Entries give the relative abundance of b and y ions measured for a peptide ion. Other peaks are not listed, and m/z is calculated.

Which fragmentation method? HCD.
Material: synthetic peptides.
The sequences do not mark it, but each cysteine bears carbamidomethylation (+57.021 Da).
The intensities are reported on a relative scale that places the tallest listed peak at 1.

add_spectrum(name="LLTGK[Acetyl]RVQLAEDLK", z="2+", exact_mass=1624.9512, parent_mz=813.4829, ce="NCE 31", mz=[147.1128, 227.1754, 260.1969, 375.2238, 469.7927, 504.2664, 526.3348, 561.8533, 575.3035, 683.8881, 688.3876, 700.3988, 711.4512, 756.9409, 810.5196, 938.5782, 1051.6622, 1122.6993, 1251.7419, 1298.7427, 1366.7689, 1399.7904, 1479.8529], intensity=[0.33, 0.13, 0.53, 0.17, 0.08, 0.09, 0.03, 0.03, 0.10, 0.14, 0.05, 0.11, 0.05, 0.05, 0.05, 0.17, 0.10, 0.11, 0.20, 0.02, 1.00, 0.10, 0.19], assignment=["y1", "b2", "y2", "y3", "b8^2", "y4", "b9^2", "b10^2", "y5", "b12^2", "y6", "y12^2", "b6", "y13^2", "b7", "b8", "b9", "b10", "b11", "y11", "b12", "y12", "b13"])

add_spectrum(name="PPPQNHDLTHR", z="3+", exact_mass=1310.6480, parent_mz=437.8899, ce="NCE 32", mz=[175.1190, 195.1128, 312.1779, 389.7014, 393.6801, 413.2256, 446.7228, 510.7521, 526.3096, 534.2671, 559.2785, 607.8049, 641.3365, 778.3954, 892.4384, 1020.4969], intensity=[0.35, 0.06, 0.06, 0.05, 0.14, 0.23, 0.04, 0.03, 0.36, 0.06, 1.00, 0.87, 0.36, 0.13, 0.23, 0.04], assignment=["y1", "b2", "y2", "y6^2", "b7^2", "y3", "y7^2", "y8^2", "y4", "b5", "y9^2", "y10^2", "y5", "y6", "y7", "y8"])

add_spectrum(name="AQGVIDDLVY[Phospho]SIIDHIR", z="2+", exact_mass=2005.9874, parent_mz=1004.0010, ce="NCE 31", mz=[175.1190, 200.1030, 257.1244, 288.2030, 356.1928, 425.2619, 540.2889, 653.3729, 699.3308, 766.4570, 853.4890, 904.4531, 1096.5187, 1195.5872, 1308.6711, 1423.6981, 1538.7251, 1651.8091], intensity=[0.37, 0.42, 0.74, 0.29, 0.47, 0.69, 0.35, 0.41, 0.10, 0.11, 0.44, 0.10, 1.00, 0.64, 0.29, 0.33, 0.53, 0.27], assignment=["y1", "b2", "b3", "y2", "b4", "y3", "y4", "y5", "b7", "y6", "y7", "y15^2", "y8", "y9", "y10", "y11", "y12", "y13"])

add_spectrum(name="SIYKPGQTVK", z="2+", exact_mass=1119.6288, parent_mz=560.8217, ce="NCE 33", mz=[147.1128, 201.1234, 246.1812, 315.1845, 347.2289, 364.1867, 379.2320, 460.7636, 475.2875, 517.3057, 532.3090, 629.3617, 757.4567, 774.4145, 875.4622, 920.5200, 974.5306], intensity=[0.11, 0.19, 0.03, 0.01, 0.04, 0.03, 0.04, 0.06, 0.02, 0.02, 0.05, 1.00, 0.18, 0.05, 0.04, 0.29, 0.01], assignment=["y1", "b2", "y2", "y6^2", "y3", "b3", "y7^2", "y8^2", "y4", "y9^2", "y5", "y6", "y7", "b7", "b8", "y8", "b9"])

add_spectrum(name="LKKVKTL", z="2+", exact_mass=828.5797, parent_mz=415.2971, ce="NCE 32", mz=[132.1019, 233.1496, 242.1863, 349.7498, 358.7551, 361.2445, 460.3130, 469.3497, 588.4079, 597.4446, 698.4923, 716.5029], intensity=[0.17, 0.21, 0.13, 0.15, 0.50, 0.42, 0.20, 0.18, 1.00, 0.07, 0.10, 0.49], assignment=["y1", "y2", "b2", "b6^2", "y6^2", "y3", "y4", "b4", "y5", "b5", "b6", "y6"])

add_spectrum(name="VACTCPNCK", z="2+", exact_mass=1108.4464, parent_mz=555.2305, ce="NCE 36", mz=[147.1128, 171.1128, 307.1435, 331.1435, 421.1864, 470.1777, 518.2391, 678.2698, 779.3174, 939.3481, 1010.3853], intensity=[0.03, 0.23, 0.24, 0.09, 0.14, 0.03, 1.00, 0.32, 0.34, 0.20, 0.17], assignment=["y1", "b2", "y2", "b3", "y3", "y7^2", "y4", "y5", "y6", "y7", "y8"])

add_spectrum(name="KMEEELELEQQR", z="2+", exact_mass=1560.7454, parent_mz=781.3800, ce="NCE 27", mz=[175.1190, 260.1427, 389.1853, 431.2361, 560.2787, 647.2705, 673.3628, 717.3325, 760.3546, 802.4053, 889.3972, 915.4894, 1002.4812, 1044.5320, 1173.5746, 1302.6172, 1433.6577], intensity=[0.08, 0.11, 0.10, 0.20, 0.24, 0.12, 0.42, 0.09, 0.11, 0.44, 0.20, 0.38, 0.08, 0.30, 0.39, 1.00, 0.68], assignment=["y1", "b2", "b3", "y3", "y4", "b5", "y5", "y11^2", "b6", "y6", "b7", "y7", "b8", "y8", "y9", "y10", "y11"])

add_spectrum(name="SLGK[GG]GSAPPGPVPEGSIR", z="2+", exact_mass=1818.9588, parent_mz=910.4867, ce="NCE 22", mz=[175.1190, 288.2030, 432.2565, 500.2827, 553.3036, 557.3042, 644.3362, 658.3519, 715.3734, 781.9179, 810.4286, 812.4261, 854.4730, 966.5003, 1008.5472, 1105.6000, 1162.6215, 1176.6372, 1263.6692, 1320.6907, 1388.7168, 1645.8544], intensity=[0.03, 0.01, 0.04, 0.09, 0.08, 0.03, 0.07, 0.26, 0.62, 0.04, 0.20, 0.05, 0.05, 0.02, 0.10, 1.00, 0.17, 0.07, 0.03, 0.13, 0.02, 0.02], assignment=["y1", "y2", "y4", "b4", "y11^2", "b5", "b6", "y6", "b7", "y15^2", "y16^2", "b8", "y8", "b10", "y10", "y11", "b12", "y12", "y13", "y14", "b14", "b17"])

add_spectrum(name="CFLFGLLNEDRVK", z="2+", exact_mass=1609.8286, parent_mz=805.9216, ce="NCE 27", mz=[147.1128, 246.1812, 308.1064, 402.2823, 421.1904, 517.3093, 522.2958, 568.2588, 595.8300, 625.2803, 646.3519, 652.3721, 683.3347, 725.9062, 732.8688, 738.3643, 760.3948, 851.4484, 873.4789, 986.5629, 1043.5844, 1094.5339, 1190.6528, 1209.5609, 1303.7368, 1365.6620, 1464.7303], intensity=[0.06, 0.04, 0.86, 0.16, 0.90, 0.11, 0.05, 0.08, 0.17, 0.06, 0.10, 0.31, 0.08, 0.11, 0.06, 0.13, 0.38, 0.06, 0.48, 0.16, 1.00, 0.04, 0.81, 0.03, 0.30, 0.05, 0.05], assignment=["y1", "y2", "b2", "y3", "b3", "y4", "y9^2", "b4", "y10^2", "b5", "y5", "y11^2", "b11^2", "y12^2", "b12^2", "b6", "y6", "b7", "y7", "y8", "y9", "b9", "y10", "b10", "y11", "b11", "b12"])

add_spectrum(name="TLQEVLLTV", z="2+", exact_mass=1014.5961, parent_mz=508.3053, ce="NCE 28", mz=[118.0863, 215.1390, 219.1339, 332.2180, 343.1976, 472.2402, 571.3086, 684.3926, 797.4767], intensity=[0.43, 0.27, 1.00, 0.09, 0.08, 0.18, 0.33, 0.45, 0.10], assignment=["y1", "b2", "y2", "y3", "b3", "b4", "b5", "b6", "b7"])

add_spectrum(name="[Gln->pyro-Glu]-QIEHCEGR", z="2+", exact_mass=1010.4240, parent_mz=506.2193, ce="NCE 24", mz=[175.1190, 225.1234, 232.1404, 329.6399, 354.1660, 361.1830, 394.1612, 450.7032, 491.2249, 521.2137, 651.2555, 658.2726, 780.2981, 787.3152, 837.3196], intensity=[0.06, 0.08, 0.53, 1.00, 0.02, 0.26, 0.35, 0.02, 0.52, 0.97, 0.09, 0.23, 0.17, 0.04, 0.02], assignment=["y1", "b2", "y2", "y5^2", "b3", "y3", "y6^2", "y7^2", "b4", "y4", "b5", "y5", "b6", "y6", "b7"])

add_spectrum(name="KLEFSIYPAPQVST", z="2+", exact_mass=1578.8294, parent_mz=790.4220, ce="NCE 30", mz=[120.0655, 207.0975, 242.1863, 306.1660, 371.2289, 434.2245, 441.2420, 489.7684, 518.2973, 525.2869, 531.2773, 573.8134, 602.3144, 605.3293, 637.8426, 687.3768, 699.3672, 718.4134, 862.4305, 881.4767, 978.5295, 1049.5667, 1146.6194, 1274.6780, 1373.7463], intensity=[0.07, 0.20, 0.02, 0.04, 0.05, 0.02, 0.02, 0.08, 0.08, 0.04, 0.57, 0.08, 0.03, 0.06, 0.05, 0.06, 0.24, 0.31, 0.17, 0.61, 0.06, 1.00, 0.02, 0.30, 0.05], assignment=["y1", "y2", "b2", "y3", "b3", "y4", "b7^2", "b8^2", "b4", "b9^2", "y5", "b10^2", "y6", "b5", "b11^2", "b12^2", "y7", "b6", "y8", "b7", "b8", "b9", "b10", "b11", "b12"])

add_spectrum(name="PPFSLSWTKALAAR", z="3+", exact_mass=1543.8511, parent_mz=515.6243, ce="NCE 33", mz=[175.1190, 195.1128, 246.1561, 315.2083, 317.1932, 342.1812, 365.7321, 429.2133, 430.2773, 458.7718, 501.3144, 542.2973, 558.2979, 558.8298, 602.3458, 614.8398, 629.3293, 629.4093, 675.8801, 724.4064, 730.4570, 815.4086, 916.5363, 1003.5684, 1044.5513, 1116.6523, 1203.6844, 1350.7528], intensity=[0.12, 0.04, 0.04, 0.10, 0.20, 0.06, 0.06, 0.06, 0.39, 0.04, 1.00, 0.08, 0.07, 0.08, 0.37, 0.01, 0.10, 0.36, 0.36, 0.61, 0.27, 0.07, 0.12, 0.17, 0.01, 0.05, 0.07, 0.01], assignment=["y1", "b2", "y2", "y6^2", "y3", "b3", "y7^2", "b4", "y4", "y8^2", "y5", "b5", "b10^2", "y10^2", "y11^2", "b11^2", "b6", "y6", "y12^2", "y13^2", "y7", "b7", "y8", "y9", "b9", "y10", "y11", "y12"])

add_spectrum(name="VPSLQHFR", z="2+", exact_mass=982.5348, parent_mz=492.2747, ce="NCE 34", mz=[175.1190, 197.1284, 284.1605, 322.1874, 350.6981, 394.2141, 442.7405, 459.2463, 587.3049, 700.3889, 787.4210, 884.4737], intensity=[0.17, 0.10, 0.04, 0.12, 0.07, 0.20, 1.00, 0.23, 0.32, 0.31, 0.84, 0.31], assignment=["y1", "b2", "b3", "y2", "y5^2", "y6^2", "y7^2", "y3", "y4", "y5", "y6", "y7"])